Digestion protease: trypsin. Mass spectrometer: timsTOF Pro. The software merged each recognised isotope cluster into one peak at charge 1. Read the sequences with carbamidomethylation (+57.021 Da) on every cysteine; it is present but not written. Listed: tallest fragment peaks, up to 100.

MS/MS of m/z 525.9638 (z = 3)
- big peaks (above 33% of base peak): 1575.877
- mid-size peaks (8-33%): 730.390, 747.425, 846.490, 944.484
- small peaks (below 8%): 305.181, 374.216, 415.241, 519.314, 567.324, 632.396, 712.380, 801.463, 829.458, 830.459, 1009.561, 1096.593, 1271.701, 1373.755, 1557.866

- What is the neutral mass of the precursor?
  Mass (neutral) 1574.870 Da, computed as (m/z − 1.00728) × 3.

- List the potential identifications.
  KHTLSYVDIK(hib)TGK, 90%

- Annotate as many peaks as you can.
  305.18 [y3], 374.22 [y6 2+], 415.24 [y7-NH3 2+], 519.31 [y4], 567.32 [b5], 632.40 [y5], 712.38 [b6-H2O], 730.39 [b6], 747.43 [y6], 801.46 [a7], 829.46 [b7], 846.49 [y7], 944.48 [b8], 1009.56 [y8], 1096.59 [y9], 1271.70 [b10], 1575.88 [precursor]

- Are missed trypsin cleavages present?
  1 in total, after K1.

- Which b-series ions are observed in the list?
  b5, b6, b7, b8 and b10.